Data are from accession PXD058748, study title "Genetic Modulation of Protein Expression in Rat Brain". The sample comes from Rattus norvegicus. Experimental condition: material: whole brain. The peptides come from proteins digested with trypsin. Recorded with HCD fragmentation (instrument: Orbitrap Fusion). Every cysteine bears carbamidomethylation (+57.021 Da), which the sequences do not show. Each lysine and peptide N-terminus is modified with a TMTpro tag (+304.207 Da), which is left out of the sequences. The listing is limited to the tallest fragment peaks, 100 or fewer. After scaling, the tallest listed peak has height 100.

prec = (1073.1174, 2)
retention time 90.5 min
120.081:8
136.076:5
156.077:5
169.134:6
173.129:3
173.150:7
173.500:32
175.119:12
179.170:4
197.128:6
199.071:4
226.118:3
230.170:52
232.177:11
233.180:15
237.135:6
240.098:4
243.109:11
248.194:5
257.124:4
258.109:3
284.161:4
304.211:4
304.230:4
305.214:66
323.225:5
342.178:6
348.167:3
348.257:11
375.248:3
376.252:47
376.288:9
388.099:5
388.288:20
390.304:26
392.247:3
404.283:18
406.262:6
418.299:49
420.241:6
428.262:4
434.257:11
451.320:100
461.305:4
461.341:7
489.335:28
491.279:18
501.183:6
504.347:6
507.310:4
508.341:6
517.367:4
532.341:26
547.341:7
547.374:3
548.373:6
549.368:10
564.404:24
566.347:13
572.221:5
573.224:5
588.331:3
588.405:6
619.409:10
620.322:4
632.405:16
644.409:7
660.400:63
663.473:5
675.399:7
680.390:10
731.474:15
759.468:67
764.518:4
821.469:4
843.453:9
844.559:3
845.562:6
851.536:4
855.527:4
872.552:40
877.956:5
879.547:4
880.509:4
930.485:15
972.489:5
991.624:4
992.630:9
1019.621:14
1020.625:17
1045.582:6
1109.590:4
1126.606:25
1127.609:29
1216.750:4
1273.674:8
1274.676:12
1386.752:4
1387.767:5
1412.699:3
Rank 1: LNQVIFPVSYNDK
How sure: 99%
Elemental formula: C87[13C]14H159N19[15N]4O27
Calculated mass: 2144.2127 Da
Precursor mass error: +3.5 ppm
Explained intensity: 55%
Cleavages seen: 11 of 12
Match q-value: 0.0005
Organism: Rattus norvegicus
Order not fixed by the main ion series: P7-V8
Peak identities: 451.320 (y1+ +K) | 566.347 (y2+ +D) | 680.390 (y3+ +N) | 843.453 (y4+ +Y) | 930.485 (y5+ +S) | 1126.606 (y7+ +PV) | 1273.674 (y8+ +F) | 1386.752 (y9+ +I) | 418.299 (b1+ +L) | 532.341 (b2+ +N) | 660.400 (b3+ +Q) | 759.468 (b4+ +V) | 872.552 (b5+ +I) | 1019.621 (b6+ +F) | 1109.590 (y7-NH3+) | 855.527 (b5-NH3+) | 390.304 (a1+) | 504.347 (a2+) | 632.405 (a3+) | 731.474 (a4+) | 844.559 (a5+) | 991.624 (a6+) | 169.134 (PV-CO internal) | 197.128 (PV internal) | 243.109 (NQ internal) | 284.161 (PVS internal) | 342.178 (NQV internal) | 120.081 (imm. F) | 136.076 (imm. Y) | 305.214 (whole tag) | 1020.625 (b6+ isotope) | 1127.609 (y7+ isotope) | 1274.676 (y8+ isotope) | 1387.767 (y9+ isotope)